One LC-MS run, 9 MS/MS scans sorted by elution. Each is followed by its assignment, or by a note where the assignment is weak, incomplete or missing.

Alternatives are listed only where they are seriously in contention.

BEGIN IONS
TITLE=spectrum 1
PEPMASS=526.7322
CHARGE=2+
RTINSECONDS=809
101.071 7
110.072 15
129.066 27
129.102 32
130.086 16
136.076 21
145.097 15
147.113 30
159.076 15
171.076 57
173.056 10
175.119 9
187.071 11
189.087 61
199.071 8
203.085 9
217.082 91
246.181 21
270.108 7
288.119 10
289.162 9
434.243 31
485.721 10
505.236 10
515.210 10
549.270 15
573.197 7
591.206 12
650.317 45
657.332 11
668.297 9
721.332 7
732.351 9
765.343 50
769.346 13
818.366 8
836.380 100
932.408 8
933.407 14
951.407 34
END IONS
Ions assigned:
ion	m/z
y1 +K	147.113
y2 +V	246.181
y4 +GM	434.243
y5 +D	549.270
y6 +T	650.317
y7 +D	765.343
y8 +A	836.380
y9 +N(+0.98)	951.407
b2 +TN(+0.98)	217.082
b3 +A	288.119
y1-H2O	129.102
y1-NH3	130.086
y8-H2O	818.366
b2-H2O	199.071
b3-H2O	270.108
a2	189.087
internal-N(+0.98)A-CO	159.076
internal-DG	173.056
internal-N(+0.98)A	187.071
Leading candidate: TN(+0.98)ADTDGMVK [99%]

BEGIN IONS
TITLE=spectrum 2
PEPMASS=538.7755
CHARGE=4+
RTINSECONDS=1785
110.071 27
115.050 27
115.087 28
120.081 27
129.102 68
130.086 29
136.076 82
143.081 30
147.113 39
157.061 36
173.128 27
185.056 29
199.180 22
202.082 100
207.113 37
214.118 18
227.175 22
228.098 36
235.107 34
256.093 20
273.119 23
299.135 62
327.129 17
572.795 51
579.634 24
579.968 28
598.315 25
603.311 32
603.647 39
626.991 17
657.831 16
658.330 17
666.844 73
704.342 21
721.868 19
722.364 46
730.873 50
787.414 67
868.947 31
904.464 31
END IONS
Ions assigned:
ion	m/z
y1 +K	147.113
y9^2	598.315
y10^2 +H	666.844
y11^2 +Q	730.873
y12^2 +L	787.414
y13^2 +Y	868.947
y13^3	579.634
y14^2 +A	904.464
y14^3	603.311
y15^3 +A	626.991
b2 +SN	202.082
b3 +A	273.119
y1-H2O	129.102
y1-NH3	130.086
y10-NH3^2	658.330
y11-H2O^2	721.868
y11-NH3^2	722.364
b2-NH3	185.056
b3-NH3	256.093
b4-NH3	327.129
internal-AA-CO	115.087
internal-AA	143.081
internal-AY-CO	207.113
internal-AAA	214.118
internal-AY	235.107
imm(H)	110.071
imm(Y)	136.076
y13^3 13C	579.968
y14^3 13C	603.647
Leading candidate: SNAAAYLQHLC(+57.02)YRNDKVK via the M+1 peak [99%]

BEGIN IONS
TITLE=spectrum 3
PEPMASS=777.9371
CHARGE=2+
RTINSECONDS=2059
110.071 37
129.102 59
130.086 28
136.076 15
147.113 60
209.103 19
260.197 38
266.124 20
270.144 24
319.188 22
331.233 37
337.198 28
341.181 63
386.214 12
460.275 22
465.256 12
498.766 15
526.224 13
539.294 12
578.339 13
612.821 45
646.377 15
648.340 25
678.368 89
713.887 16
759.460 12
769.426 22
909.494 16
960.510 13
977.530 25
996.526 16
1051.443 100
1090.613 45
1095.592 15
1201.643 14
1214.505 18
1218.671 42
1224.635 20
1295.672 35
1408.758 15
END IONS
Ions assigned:
ion	m/z
y1 +K	147.113
y2 +L	260.197
y3 +A	331.233
y4 +E	460.275
y6 +SV	646.377
y7 +L	759.460
y8 +W(+31.99)	977.530
y9 +L	1090.613
y10 +Q	1218.671
y11^2 +H	678.368
y12^2 +A	713.887
b3 +KAH	337.198
b4 +Q	465.256
b5 +L	578.339
b7 +W(+31.99)L	909.494
b8 +S	996.526
b8^2	498.766
b9 +V	1095.592
b10 +E	1224.635
b10^2	612.821
b11 +A	1295.672
b11^2	648.340
b12 +L	1408.758
y1-H2O	129.102
y1-NH3	130.086
y8-NH3	960.510
y10-NH3	1201.643
b3-H2O	319.188
b9-H2O^2	539.294
parent-NH3^2	769.426
internal-AH	209.103
internal-HQ	266.124
imm(H)	110.071
Leading candidate: KAHQLW(+31.99)LSVEALK [90%]

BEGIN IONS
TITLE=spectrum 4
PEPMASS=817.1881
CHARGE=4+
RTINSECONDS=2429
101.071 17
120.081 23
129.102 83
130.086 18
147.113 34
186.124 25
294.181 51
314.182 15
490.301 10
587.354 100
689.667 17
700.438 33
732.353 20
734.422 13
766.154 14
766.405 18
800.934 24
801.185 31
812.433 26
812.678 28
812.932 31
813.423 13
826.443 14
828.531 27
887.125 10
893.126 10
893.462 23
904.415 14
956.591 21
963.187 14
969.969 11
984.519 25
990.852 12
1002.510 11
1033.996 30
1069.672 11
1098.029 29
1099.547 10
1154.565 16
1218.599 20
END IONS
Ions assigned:
ion	m/z
y1 +K	147.113
y2 +F	294.181
y4 +PV	490.301
y5 +P	587.354
y6 +L	700.438
y7 +K	828.531
y8 +Q	956.591
y9 +L	1069.672
b2 +GK	186.124
b3 +Q	314.182
b8	904.415
b18^2	1033.996
b18^3	689.667
b19^2 +Q	1098.029
b19^3	732.353
b20^2 +L	1154.565
b21^2 +Q	1218.599
b23^3 +KL	893.126
b26^3 +PPV	990.852
y1-H2O	129.102
y1-NH3	130.086
parent-NH3^4	812.433
imm(Q)	101.071
imm(F)	120.081
parent-NH3^4 13C	812.678
parent-NH3^4 13C2	812.932
b23^3 13C	893.462
Leading candidate: GKQTM(+15.99)QVDEHARPQTTLEQLQKLPPVFK via the M+2 peak [90%]

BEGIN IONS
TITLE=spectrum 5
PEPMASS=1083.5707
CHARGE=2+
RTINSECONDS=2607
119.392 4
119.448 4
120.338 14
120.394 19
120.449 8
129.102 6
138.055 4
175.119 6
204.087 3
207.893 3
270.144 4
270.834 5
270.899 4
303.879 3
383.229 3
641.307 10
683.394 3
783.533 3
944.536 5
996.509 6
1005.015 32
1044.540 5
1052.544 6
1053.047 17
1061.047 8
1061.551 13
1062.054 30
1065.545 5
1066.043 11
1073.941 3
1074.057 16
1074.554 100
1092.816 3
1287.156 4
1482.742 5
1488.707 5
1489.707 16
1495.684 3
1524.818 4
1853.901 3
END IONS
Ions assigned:
ion	m/z
y1 +R	175.119
y5	641.307
y8 +LIE	996.509
y12	1482.742
y17^2	1005.015
b6	683.394
b13	1524.818
parent-H2O^2	1074.057
parent-NH3^2	1074.554
Leading candidate: RRAVAENQPFLIEAMTYR via the M+1 peak [70%]

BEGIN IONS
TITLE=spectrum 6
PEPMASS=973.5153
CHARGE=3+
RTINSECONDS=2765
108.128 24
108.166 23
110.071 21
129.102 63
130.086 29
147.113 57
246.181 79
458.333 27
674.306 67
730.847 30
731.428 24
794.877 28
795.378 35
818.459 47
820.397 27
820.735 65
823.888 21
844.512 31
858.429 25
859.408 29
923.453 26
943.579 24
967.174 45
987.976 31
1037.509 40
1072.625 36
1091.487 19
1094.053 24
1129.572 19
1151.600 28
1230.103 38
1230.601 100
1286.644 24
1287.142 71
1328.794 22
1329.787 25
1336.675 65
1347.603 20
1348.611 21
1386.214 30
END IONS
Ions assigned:
ion	m/z
y1 +K	147.113
y2 +V	246.181
y4 +LV	458.333
y7 +ASD	731.428
y8 +L	844.512
y9 +V	943.579
y10 +E	1072.625
y13 +GAK	1328.794
b9	1091.487
b12 +GAQ	1347.603
b12^2	674.306
b13^2 +I	730.847
b14^2 +Q(+0.98)	795.378
b15^2 +G	823.888
b16^2 +A	859.408
b17^2 +K	923.453
b18^2 +E	987.976
b19^2 +V	1037.509
b20^2 +L	1094.053
b21^2 +A	1129.572
b23^2 +SD	1230.601
b24^2 +L	1287.142
b25^2 +V	1336.675
b26^2 +V	1386.214
y1-H2O	129.102
y1-NH3	130.086
parent-H2O^3	967.174
imm(H)	110.071
y13 13C	1329.787
b12 13C	1348.611
Leading candidate: FSDDHYRVAGAQIQ(+0.98)GAKEVLASDLVVK via the M+1 peak [85%]

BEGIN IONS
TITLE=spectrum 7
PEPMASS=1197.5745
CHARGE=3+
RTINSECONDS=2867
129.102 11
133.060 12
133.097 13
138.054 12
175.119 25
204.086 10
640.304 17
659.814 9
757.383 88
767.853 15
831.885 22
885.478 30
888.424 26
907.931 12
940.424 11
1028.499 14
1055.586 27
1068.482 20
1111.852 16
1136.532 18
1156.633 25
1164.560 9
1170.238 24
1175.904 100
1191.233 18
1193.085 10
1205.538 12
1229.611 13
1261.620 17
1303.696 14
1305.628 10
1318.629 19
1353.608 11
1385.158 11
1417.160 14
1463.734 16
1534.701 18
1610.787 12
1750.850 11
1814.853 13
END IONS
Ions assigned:
ion	m/z
y1 +R	175.119
y6	757.383
y7 +K	885.478
y9 +GL	1055.586
y10 +T	1156.633
y11 +F	1303.696
y12 +C(+57.02)	1463.734
y13 +F	1610.787
y15 +GM(+15.99)	1814.853
y15^2	907.931
y17^2 +QI	1028.499
y19^2 +TD	1136.532
y20^2 +I	1193.085
y21^2 +H	1261.620
b6	640.304
b8 +NW	940.424
b9 +Q	1068.482
b10 +H	1205.538
b11 +I	1318.629
b11^2	659.814
b13 +TD	1534.701
b13^2	767.853
b14^2 +Q	831.885
b15^2 +I	888.424
b24^2	1417.160
y15-CH4SO	1750.850
y21-CH4SO^2	1229.611
parent-CH4SO^3	1175.904
parent-H2O^3	1191.233
Leading candidate: KEGSTHNWQHITDQIGM(+15.99)FC(+57.02)FTGLKPEQVER via the M+1 peak [99%]

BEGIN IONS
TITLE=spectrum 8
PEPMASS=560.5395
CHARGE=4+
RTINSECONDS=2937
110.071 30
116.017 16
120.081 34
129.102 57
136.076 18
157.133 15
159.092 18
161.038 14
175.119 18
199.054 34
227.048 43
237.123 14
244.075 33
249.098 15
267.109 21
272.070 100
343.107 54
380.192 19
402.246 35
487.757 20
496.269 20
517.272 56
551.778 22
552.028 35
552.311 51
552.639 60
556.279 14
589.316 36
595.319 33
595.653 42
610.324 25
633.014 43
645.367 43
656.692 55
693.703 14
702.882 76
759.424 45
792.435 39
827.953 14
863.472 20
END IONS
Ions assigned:
ion	m/z
y1 +R	175.119
y3 +VQ	402.246
y4 +D	517.272
y5 +K	645.367
y6 +F	792.435
y7 +A	863.472
y8^2 +Q	496.269
y10^2 +LD	610.324
y12^2 +GK	702.882
y13^2 +L	759.424
y14^2 +H	827.953
y15^3 +E	595.319
y16^3 +L	633.014
y17^3 +A	656.692
y18^3 +Q(-17.03)	693.703
b2 +C(+57.02)Q(-17.03)	272.070
b3 +A	343.107
y8-NH3^2	487.757
a2	244.075
parent-NH3^4	556.279
internal-EH-H2O	249.098
internal-EH	267.109
internal-LEH	380.192
imm(H)	110.071
imm(F)	120.081
y15^3 13C	595.653
Leading candidate: C(+57.02)Q(-17.03)ALEHLGKLDQAFKDVQR [90%]

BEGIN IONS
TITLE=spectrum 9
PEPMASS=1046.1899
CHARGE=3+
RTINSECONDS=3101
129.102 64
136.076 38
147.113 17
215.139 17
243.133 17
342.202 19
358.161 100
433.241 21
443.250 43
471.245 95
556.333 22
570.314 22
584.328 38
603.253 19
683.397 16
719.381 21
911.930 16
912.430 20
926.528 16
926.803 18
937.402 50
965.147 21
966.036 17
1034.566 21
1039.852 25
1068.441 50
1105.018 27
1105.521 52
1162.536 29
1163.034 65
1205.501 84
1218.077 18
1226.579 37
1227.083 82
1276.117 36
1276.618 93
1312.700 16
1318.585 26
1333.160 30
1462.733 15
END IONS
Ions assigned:
ion	m/z
y1 +K	147.113
y4 +NTA	433.241
y9	937.402
y10 +M	1068.441
y11 +H	1205.501
y11^2	603.253
y12 +I	1318.585
y16^2	911.930
y20^2	1105.018
y21^2 +D	1162.536
y22^2 +K	1226.579
y23^2 +V	1276.117
b2 +LE	243.133
b3 +D	358.161
b4 +L	471.245
b5 +I	584.328
b6 +V	683.397
b8 +KD	926.528
b12	1312.700
y1-H2O	129.102
y22-NH3^2	1218.077
a2	215.139
a4	443.250
a5	556.333
parent-NH3^3	1039.852
internal-DLI	342.202
imm(Y)	136.076
y16^2 13C	912.430
y20^2 13C	1105.521
y21^2 13C	1163.034
y22^2 13C	1227.083
y23^2 13C	1276.618
Leading candidate: LEDLIVKDGLTDVYNKIHMGSC(+57.02)AENTAK via the M+2 peak [98%]

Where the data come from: Organism(s): Homo sapiens. The digest was prepared with trypsin. Setup: Q Exactive, HCD.